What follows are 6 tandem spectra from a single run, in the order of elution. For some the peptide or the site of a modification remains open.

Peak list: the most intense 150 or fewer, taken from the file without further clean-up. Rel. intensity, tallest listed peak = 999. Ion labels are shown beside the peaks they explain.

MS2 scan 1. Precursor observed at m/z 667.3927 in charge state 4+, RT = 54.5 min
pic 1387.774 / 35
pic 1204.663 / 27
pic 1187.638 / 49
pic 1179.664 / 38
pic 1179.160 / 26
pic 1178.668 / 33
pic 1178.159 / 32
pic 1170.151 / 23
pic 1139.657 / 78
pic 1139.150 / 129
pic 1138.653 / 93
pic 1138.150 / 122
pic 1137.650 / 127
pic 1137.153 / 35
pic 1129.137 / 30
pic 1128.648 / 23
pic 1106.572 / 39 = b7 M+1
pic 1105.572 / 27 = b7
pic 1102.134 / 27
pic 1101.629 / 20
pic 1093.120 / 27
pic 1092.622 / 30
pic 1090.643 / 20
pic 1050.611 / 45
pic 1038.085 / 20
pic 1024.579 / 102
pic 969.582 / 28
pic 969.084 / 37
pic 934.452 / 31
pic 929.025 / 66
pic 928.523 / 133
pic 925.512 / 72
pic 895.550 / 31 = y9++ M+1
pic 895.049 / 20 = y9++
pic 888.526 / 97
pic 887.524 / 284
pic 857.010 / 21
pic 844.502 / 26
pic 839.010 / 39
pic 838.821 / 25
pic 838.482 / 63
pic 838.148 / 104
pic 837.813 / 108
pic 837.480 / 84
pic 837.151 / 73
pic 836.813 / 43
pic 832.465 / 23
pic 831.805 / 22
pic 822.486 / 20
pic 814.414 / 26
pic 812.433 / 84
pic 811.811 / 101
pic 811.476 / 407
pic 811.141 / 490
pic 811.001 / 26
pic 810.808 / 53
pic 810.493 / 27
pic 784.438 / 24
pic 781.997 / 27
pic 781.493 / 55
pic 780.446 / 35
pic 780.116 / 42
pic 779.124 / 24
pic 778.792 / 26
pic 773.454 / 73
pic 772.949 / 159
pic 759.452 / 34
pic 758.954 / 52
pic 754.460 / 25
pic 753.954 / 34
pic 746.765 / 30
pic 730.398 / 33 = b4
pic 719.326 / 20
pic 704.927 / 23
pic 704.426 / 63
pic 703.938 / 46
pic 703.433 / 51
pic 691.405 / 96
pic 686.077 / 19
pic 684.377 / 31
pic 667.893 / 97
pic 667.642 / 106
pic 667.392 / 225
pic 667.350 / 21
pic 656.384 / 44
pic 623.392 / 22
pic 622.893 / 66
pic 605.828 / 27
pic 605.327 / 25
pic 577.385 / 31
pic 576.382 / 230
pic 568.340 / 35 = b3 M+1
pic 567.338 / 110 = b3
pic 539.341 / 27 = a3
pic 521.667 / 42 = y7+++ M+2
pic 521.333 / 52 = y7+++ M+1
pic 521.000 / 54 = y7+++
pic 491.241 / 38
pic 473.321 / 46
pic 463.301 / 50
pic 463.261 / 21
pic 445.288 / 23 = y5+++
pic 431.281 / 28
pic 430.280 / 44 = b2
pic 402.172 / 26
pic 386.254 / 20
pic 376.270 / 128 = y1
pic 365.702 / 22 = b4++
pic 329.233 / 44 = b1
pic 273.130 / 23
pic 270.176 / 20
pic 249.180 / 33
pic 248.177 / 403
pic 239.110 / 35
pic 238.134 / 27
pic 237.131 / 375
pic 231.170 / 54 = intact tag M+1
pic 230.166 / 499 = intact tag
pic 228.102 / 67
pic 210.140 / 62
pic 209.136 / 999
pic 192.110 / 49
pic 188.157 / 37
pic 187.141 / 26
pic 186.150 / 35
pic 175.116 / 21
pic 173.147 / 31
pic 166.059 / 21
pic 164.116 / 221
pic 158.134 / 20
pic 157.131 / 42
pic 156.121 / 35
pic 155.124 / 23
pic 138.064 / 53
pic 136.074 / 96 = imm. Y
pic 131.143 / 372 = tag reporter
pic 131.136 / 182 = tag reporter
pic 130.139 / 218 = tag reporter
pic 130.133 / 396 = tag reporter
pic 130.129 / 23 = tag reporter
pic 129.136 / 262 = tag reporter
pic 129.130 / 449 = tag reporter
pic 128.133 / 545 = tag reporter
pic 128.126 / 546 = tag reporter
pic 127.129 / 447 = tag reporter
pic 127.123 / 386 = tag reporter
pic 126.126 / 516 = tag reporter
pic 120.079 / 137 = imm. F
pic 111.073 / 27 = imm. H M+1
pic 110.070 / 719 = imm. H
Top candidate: [TMT6plex]-VTHYFIDLNK[TMT6plex]K[TMT6plex]ENK[TMT6plex] with an M+1 precursor
ID confidence: 0.30
Other candidates: [TMT6plex]-VTHYFIDLN[Deamidated]K[TMT6plex]K[TMT6plex]ENK[TMT6plex] [0.20]; [TMT6plex]-VTHYFIDLNK[TMT6plex]K[TMT6plex]EN[Deamidated]K[TMT6plex] [0.05]
A deamidated peptide is hard to tell from a heavier isotope of the unmodified one.

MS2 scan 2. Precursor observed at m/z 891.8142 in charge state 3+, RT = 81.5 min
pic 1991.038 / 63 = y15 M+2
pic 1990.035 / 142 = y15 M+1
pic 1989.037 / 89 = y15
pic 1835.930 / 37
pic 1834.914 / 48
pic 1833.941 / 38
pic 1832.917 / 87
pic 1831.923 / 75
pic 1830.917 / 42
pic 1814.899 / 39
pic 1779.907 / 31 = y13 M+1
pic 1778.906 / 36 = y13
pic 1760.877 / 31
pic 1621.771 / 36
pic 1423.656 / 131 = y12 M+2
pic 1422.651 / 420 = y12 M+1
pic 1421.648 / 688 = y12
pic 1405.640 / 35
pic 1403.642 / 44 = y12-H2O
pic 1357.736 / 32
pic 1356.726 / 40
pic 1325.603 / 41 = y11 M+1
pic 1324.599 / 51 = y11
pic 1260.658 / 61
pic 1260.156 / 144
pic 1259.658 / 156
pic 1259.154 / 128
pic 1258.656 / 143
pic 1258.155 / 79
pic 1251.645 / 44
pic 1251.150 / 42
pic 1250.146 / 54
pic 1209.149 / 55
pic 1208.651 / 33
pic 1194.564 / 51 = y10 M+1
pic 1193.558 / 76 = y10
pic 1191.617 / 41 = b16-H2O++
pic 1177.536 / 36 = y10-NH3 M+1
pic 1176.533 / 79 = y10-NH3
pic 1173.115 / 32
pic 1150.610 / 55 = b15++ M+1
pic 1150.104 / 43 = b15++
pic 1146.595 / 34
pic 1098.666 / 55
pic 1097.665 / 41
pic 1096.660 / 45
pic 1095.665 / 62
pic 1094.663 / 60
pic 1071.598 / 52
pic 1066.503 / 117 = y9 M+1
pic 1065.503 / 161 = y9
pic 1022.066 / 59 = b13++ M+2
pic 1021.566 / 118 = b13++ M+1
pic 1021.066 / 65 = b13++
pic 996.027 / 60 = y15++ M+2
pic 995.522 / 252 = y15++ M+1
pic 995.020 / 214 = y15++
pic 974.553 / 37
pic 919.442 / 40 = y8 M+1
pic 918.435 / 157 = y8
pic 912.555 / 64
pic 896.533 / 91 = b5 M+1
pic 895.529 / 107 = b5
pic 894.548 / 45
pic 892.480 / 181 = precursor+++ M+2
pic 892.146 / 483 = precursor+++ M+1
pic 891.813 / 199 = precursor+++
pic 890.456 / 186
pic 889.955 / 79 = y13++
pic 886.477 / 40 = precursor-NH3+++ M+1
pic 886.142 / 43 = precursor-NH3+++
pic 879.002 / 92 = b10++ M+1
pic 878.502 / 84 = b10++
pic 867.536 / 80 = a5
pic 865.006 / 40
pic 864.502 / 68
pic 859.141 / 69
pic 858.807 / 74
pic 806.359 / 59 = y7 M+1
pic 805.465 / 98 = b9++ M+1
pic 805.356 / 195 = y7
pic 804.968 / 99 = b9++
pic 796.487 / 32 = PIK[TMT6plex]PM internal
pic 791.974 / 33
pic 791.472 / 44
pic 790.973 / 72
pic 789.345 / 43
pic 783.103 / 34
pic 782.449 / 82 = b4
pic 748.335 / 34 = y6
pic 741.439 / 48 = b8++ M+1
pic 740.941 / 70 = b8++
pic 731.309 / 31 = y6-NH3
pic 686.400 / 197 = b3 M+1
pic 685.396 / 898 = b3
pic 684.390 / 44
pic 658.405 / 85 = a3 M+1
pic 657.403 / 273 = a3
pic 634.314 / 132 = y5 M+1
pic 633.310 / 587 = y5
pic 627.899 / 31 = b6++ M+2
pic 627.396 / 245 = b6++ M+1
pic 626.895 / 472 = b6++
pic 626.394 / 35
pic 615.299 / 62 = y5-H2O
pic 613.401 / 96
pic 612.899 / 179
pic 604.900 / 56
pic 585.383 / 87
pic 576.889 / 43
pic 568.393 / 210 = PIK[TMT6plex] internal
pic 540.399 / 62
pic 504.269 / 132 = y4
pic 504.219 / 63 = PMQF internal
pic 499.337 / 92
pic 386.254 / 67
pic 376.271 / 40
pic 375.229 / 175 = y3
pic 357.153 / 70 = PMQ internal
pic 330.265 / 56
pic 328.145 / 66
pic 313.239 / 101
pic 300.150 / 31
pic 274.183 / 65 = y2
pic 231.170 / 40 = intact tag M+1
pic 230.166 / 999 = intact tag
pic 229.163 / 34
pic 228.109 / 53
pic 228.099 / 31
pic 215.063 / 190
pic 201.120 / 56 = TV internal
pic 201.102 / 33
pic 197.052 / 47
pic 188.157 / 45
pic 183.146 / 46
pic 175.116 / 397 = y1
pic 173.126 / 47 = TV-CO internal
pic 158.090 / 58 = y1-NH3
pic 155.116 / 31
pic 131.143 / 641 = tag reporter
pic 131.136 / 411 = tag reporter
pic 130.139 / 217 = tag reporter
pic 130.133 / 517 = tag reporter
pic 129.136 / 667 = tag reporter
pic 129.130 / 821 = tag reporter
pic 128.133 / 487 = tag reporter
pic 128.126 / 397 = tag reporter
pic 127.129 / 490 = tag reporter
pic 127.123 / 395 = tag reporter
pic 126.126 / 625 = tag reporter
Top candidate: [TMT6plex]-NLK[Succinyl]PIK[TMT6plex]PMQFLGDEETVR
ID confidence: 0.85

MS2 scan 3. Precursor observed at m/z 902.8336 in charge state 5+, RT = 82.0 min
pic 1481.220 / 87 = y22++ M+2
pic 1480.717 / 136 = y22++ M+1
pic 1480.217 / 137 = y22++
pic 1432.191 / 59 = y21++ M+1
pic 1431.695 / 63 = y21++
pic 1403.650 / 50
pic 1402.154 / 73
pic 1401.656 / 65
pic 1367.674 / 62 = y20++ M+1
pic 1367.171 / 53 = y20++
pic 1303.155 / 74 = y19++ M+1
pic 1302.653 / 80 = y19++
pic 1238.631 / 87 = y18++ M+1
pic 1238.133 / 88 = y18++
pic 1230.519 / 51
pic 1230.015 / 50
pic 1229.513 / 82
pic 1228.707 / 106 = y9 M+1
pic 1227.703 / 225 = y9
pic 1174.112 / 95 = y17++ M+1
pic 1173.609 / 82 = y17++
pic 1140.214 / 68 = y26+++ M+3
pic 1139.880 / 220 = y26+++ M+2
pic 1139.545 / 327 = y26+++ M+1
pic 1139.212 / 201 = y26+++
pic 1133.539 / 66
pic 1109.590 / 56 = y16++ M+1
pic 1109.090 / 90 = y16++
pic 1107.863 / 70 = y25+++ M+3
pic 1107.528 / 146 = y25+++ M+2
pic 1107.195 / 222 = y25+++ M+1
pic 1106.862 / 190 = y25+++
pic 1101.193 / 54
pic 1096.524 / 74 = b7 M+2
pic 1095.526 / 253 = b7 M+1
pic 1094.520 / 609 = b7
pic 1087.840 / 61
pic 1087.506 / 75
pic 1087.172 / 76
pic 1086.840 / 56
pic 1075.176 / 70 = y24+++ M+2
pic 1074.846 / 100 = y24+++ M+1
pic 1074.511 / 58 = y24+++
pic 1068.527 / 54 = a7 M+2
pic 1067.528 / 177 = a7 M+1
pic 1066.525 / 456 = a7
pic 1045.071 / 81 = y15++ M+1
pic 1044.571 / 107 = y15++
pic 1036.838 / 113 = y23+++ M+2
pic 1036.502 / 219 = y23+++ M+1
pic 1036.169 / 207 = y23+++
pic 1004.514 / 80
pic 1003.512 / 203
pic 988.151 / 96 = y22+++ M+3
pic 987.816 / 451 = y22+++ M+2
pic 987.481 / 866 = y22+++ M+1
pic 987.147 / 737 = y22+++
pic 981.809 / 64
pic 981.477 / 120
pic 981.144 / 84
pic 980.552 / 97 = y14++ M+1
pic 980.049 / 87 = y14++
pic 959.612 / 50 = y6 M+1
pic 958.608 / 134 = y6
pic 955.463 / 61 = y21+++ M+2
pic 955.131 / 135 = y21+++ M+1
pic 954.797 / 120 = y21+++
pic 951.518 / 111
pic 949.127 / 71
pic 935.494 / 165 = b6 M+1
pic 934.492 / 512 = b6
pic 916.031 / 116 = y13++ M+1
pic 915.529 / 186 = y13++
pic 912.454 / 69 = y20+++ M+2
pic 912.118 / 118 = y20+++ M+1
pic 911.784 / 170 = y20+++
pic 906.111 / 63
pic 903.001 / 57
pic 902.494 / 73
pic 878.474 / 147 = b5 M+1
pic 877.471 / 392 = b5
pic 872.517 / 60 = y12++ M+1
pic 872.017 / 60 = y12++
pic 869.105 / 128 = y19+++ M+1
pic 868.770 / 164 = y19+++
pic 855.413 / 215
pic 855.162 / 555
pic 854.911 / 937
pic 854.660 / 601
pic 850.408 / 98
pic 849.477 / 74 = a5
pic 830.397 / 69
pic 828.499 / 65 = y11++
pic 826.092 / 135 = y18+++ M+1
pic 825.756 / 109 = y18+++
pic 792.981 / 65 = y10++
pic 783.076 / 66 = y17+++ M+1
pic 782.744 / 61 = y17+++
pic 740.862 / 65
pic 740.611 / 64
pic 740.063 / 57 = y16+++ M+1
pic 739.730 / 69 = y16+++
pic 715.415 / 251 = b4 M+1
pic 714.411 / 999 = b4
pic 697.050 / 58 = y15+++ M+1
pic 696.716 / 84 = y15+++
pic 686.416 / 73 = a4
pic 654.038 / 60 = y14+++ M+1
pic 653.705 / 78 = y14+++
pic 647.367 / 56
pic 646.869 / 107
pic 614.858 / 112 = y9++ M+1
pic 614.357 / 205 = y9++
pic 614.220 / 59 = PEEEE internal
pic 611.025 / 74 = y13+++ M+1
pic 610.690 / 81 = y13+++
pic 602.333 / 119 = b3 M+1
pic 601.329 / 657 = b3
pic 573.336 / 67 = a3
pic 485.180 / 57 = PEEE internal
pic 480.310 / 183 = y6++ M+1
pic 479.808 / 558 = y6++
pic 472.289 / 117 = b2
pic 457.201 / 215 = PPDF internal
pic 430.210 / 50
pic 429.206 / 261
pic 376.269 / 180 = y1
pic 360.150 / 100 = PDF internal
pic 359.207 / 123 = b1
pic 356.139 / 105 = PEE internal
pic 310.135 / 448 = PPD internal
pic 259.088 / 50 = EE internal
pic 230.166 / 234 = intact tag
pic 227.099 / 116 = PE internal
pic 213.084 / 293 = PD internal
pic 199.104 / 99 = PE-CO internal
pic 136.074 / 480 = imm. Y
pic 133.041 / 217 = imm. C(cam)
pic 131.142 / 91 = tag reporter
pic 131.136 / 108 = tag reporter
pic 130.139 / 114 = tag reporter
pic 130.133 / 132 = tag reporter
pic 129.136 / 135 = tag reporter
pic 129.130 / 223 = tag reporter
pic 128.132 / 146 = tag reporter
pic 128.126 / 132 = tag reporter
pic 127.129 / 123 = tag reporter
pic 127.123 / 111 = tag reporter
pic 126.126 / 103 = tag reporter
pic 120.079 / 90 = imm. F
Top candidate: [TMT6plex]-EIELYGC[Carbamidomethyl]PPDFPEEEEEEEESSAK[TMT6plex]PGDIVVRDK[TMT6plex] with an M+1 precursor
ID confidence: 0.99

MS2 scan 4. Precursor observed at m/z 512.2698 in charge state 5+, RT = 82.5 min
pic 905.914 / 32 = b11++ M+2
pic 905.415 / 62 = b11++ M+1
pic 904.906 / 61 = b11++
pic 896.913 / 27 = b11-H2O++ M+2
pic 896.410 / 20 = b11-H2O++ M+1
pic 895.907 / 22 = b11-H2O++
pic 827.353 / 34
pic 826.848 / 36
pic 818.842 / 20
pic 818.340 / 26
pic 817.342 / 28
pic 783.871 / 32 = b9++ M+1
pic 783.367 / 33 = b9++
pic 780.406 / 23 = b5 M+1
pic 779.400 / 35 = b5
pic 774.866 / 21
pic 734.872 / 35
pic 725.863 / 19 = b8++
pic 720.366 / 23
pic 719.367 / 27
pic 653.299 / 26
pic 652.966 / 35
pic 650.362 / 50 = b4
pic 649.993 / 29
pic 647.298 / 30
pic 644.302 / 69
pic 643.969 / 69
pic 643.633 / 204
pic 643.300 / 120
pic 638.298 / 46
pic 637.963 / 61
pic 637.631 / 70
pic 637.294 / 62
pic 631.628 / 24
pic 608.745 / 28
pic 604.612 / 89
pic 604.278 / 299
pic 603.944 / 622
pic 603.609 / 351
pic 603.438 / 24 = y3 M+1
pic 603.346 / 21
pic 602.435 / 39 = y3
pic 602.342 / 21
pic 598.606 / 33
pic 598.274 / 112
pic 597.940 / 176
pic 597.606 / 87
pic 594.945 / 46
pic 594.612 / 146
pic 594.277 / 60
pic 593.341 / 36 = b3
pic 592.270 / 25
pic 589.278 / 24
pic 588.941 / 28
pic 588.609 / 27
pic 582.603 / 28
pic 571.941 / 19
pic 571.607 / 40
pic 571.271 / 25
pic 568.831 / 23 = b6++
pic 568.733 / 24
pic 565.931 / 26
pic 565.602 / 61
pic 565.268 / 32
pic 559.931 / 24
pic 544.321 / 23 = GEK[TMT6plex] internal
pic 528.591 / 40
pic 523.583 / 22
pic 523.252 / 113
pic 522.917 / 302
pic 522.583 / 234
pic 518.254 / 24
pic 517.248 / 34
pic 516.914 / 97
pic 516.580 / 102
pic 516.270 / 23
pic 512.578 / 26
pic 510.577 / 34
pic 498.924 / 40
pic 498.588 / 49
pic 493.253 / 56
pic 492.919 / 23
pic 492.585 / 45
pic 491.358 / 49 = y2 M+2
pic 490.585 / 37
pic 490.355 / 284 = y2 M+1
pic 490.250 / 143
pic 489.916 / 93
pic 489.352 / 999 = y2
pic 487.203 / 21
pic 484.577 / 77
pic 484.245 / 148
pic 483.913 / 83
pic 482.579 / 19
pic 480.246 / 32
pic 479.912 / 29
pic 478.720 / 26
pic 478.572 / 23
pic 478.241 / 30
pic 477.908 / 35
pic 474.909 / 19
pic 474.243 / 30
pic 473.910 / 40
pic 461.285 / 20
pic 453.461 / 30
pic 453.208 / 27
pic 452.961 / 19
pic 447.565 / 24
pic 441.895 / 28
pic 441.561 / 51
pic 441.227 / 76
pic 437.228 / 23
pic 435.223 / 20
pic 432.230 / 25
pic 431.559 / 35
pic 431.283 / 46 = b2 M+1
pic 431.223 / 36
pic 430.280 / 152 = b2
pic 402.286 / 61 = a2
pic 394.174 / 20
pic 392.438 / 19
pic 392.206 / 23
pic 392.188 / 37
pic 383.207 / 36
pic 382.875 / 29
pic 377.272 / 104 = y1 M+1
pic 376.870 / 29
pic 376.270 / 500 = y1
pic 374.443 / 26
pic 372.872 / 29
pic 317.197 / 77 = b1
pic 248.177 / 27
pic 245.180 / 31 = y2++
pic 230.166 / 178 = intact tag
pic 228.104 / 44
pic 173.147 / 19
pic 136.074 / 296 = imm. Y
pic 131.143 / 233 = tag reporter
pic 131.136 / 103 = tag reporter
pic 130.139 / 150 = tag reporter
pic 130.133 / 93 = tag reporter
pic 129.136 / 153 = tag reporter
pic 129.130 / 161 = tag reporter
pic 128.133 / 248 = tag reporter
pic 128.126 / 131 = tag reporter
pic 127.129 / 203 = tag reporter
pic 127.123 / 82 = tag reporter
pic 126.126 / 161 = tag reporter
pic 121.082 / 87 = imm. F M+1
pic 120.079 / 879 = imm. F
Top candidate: [TMT6plex]-SIYGEK[TMT6plex]FEDENFILK[TMT6plex] + a calcium ion in place of two protons (+37.947 Da) (site open)
ID confidence: 0.90

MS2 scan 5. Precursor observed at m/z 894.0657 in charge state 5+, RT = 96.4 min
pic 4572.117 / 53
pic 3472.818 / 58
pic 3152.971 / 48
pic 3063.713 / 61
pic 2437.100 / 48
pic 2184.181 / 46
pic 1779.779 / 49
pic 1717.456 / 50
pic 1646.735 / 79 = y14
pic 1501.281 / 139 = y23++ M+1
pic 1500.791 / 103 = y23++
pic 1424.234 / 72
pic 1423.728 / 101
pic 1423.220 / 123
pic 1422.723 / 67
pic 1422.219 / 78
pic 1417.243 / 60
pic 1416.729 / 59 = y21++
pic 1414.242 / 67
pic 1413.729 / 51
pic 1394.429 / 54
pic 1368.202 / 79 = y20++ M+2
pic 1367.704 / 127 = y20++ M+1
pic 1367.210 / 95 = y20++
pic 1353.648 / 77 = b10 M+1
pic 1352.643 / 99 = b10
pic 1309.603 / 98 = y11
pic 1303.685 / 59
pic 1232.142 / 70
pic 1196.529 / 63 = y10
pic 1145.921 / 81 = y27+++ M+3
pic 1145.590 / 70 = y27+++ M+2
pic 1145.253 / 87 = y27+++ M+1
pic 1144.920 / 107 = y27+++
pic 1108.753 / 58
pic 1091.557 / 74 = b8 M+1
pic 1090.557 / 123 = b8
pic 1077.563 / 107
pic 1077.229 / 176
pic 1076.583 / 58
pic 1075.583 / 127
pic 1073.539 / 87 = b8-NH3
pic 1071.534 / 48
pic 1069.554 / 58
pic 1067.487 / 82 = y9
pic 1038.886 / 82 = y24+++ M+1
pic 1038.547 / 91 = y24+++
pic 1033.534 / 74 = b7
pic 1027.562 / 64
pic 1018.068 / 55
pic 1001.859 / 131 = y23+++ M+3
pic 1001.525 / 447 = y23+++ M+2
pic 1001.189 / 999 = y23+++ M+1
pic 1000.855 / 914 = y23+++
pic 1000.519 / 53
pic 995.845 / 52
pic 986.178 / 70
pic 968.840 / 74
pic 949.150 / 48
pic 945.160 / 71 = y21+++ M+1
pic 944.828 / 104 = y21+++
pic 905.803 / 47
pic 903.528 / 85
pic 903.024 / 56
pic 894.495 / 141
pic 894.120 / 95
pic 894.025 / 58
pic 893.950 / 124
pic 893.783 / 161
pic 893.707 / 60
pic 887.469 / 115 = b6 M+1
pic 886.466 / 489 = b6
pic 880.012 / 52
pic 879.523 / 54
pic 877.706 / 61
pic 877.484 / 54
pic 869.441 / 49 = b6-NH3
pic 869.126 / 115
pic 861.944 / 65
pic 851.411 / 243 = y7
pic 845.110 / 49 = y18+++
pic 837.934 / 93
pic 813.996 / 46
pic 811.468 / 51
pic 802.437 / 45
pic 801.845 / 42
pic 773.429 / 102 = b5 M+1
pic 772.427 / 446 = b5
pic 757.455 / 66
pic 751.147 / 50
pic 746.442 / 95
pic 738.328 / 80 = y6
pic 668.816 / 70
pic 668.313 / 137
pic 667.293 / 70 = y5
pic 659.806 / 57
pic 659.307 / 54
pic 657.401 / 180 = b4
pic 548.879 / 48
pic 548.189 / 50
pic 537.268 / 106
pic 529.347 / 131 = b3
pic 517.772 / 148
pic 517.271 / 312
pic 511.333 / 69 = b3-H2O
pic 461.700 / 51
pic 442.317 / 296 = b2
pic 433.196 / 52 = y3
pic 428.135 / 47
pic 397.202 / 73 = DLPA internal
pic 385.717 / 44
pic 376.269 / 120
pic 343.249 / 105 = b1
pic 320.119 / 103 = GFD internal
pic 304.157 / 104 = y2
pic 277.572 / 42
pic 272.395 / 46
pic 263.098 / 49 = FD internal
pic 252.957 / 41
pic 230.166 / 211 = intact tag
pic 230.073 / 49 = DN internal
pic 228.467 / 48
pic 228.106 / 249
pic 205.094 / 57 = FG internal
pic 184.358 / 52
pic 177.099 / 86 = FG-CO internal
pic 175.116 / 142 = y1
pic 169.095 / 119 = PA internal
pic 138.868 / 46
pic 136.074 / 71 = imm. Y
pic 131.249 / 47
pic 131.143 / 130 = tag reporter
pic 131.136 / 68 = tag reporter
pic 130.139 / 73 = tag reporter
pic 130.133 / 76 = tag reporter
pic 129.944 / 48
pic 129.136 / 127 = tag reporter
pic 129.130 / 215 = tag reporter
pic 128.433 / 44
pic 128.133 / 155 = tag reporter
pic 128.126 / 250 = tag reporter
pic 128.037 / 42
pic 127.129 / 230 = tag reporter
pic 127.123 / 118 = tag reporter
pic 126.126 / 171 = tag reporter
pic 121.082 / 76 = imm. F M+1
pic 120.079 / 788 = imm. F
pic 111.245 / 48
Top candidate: [TMT6plex]-LVSQDNFGFDLPAVEAATK[TMT6plex]K[TMT6plex]HEAIETDIAAYEER with an M+1 precursor
ID confidence: 0.99

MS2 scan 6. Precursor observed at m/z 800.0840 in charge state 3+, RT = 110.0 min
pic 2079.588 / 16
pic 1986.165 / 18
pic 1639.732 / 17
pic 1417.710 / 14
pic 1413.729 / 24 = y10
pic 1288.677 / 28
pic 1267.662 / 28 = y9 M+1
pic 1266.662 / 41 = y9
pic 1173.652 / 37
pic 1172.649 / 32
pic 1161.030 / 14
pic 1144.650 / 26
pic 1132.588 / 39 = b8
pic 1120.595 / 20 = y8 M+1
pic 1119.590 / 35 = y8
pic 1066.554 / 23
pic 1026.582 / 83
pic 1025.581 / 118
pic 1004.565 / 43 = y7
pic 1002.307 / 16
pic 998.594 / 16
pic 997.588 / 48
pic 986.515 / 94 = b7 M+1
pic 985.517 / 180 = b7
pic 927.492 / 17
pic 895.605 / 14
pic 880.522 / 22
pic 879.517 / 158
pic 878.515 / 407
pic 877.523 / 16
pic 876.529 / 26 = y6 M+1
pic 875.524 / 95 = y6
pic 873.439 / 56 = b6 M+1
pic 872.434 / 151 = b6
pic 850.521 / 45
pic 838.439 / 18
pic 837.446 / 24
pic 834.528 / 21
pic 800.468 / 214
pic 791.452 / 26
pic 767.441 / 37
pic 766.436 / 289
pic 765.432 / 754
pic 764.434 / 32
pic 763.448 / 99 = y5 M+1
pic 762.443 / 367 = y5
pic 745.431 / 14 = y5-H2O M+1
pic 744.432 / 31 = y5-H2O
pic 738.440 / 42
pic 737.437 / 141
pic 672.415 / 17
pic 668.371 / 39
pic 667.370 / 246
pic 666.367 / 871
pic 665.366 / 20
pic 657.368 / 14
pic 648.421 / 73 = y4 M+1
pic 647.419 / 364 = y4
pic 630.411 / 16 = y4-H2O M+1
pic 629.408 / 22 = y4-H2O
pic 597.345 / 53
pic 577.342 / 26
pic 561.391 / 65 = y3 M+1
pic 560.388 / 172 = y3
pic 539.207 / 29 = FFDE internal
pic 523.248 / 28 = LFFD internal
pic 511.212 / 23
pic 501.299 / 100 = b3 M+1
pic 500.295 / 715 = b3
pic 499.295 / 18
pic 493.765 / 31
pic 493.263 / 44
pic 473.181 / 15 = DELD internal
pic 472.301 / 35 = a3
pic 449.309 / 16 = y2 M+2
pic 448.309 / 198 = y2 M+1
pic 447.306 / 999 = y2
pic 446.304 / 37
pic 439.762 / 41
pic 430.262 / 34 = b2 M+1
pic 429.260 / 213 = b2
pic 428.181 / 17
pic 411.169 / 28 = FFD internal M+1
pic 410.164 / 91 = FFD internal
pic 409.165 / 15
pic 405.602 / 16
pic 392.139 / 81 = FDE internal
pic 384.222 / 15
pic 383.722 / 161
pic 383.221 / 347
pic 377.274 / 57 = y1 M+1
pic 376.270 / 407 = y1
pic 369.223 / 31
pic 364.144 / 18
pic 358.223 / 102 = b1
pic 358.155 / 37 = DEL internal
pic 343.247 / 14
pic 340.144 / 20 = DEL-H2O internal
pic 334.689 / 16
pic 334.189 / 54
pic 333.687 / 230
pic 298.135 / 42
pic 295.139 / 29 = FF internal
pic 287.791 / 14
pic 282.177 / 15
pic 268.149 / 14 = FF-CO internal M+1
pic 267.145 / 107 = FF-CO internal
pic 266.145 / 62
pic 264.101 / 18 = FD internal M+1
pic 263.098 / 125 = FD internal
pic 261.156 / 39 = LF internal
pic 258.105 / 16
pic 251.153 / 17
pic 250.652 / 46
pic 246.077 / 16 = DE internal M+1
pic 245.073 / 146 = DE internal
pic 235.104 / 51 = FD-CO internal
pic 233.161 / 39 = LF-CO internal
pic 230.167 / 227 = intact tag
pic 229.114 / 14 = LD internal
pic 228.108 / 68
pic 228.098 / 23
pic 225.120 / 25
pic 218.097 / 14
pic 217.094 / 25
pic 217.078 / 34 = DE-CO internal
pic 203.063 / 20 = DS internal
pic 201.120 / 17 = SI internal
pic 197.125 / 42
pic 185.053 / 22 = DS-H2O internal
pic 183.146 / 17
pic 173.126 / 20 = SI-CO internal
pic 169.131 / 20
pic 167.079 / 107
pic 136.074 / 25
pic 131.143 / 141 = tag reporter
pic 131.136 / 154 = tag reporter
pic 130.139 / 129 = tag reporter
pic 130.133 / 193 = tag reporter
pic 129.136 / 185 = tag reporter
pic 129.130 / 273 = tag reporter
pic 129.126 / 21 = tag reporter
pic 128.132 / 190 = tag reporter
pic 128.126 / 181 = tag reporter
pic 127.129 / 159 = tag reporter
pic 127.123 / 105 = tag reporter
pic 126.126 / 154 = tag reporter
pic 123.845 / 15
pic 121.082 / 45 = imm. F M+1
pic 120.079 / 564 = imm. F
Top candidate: [TMT6plex]-QAAP[Oxidation]C[Carbamidomethyl]VLFFDELDSIAK[TMT6plex]
ID confidence: 0.50

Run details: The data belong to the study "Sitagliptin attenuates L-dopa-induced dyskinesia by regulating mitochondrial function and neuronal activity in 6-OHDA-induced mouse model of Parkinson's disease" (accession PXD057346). Derived from Mus musculus. Recorded for this sample: run type: fraction series; material: striatum; mixed conditions: vehicle + L-dopa and sitagliptin + L-dopa; fraction: fraction 03. The proteins had been digested by trypsin. Precursors were fragmented using HCD; instrument: Orbitrap Exploris 240.